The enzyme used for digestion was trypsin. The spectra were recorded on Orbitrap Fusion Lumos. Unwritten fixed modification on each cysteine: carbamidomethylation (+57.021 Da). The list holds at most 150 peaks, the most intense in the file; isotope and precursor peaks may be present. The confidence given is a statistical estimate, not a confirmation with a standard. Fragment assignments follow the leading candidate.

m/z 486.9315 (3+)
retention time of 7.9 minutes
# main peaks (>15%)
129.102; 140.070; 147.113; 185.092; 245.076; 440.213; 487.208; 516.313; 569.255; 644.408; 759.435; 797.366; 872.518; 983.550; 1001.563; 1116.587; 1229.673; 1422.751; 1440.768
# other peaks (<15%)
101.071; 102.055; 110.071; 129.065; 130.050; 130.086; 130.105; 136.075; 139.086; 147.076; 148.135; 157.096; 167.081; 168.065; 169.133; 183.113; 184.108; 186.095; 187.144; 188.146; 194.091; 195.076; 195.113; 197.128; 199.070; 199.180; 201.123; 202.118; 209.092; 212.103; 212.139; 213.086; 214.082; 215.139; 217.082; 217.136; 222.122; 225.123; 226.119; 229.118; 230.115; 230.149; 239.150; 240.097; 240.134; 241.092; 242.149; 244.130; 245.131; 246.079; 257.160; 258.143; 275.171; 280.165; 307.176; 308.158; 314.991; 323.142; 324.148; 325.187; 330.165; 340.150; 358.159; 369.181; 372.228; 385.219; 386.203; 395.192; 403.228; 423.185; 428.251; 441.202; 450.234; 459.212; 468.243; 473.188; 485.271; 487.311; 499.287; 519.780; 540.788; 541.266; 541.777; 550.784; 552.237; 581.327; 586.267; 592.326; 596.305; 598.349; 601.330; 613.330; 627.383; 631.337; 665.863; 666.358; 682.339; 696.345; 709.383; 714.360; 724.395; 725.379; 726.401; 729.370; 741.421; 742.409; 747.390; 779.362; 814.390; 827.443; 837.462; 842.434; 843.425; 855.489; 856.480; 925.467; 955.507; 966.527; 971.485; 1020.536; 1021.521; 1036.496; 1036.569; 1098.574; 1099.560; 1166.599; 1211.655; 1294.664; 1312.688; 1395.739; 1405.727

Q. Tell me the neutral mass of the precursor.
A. Result 1457.773 Da; calc: (m/z − 1.00728) × 3.

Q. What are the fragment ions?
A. a1 = 101.071; Imm-E = 102.055; y1-H2O = 129.102; y1-NH3 = 130.086; y1-H2O isotope = 130.105; y1 = 147.113; internal TL-CO = 187.144; internal TL-CO isotope = 188.146; internal TL-H2O = 197.128; internal LD-CO = 201.123; y3^2 = 202.118; b2-H2O = 212.103; b2-NH3 = 213.086; internal TL = 215.139; internal DE-CO = 217.082; internal LD = 229.118; b2 = 230.115; internal LQ = 242.149; internal DK = 244.130; internal DE = 245.076; internal DK isotope = 245.131; internal DE isotope = 246.079; y2-H2O = 257.160; y2-NH3 = 258.143; y2 = 275.171; b3-H2O = 325.187; internal TLD = 330.165; internal LDE-H2O = 340.150; internal LDE = 358.159; y3-H2O = 385.219; y3-NH3 = 386.203; y3 = 403.228; y7-NH3^2 = 428.251; b4-H2O = 440.213; b4-NH3 = 441.202; internal DELD = 473.188; internal DKLQ = 485.271; y4-NH3 = 499.287; y4 = 516.313; b9-H2O^2 = 519.780; b5-H2O = 569.255; y5-NH3 = 627.383; y5 = 644.408; y11^2 = 665.863; b6-H2O = 682.339; y6-H2O = 741.421; y6-NH3 = 742.409; y6 = 759.435; b7-H2O = 797.366; y7-NH3 = 855.489; y7 = 872.518; b8-H2O = 925.467; y8-H2O = 983.550; y8 = 1001.563; y9-H2O = 1098.574; y9-NH3 = 1099.560; y9 = 1116.587; b10-H2O = 1166.599; y10-H2O = 1211.655; y10 = 1229.673; b11-H2O = 1294.664

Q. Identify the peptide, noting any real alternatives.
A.
#1 QTLDELDKLQQK, 0.99

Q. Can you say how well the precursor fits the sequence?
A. The error is +0.1 ppm, given a calculated m/z of 486.9315.

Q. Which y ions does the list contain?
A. y1, y2, y3, y4, y5, y6, y7, y8, y9, y10 and y11.

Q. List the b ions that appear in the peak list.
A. b2.

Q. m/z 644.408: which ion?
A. The peak at m/z 644.408 belongs to y5, i.e. the last 5 residues (KLQQK), charge 1+.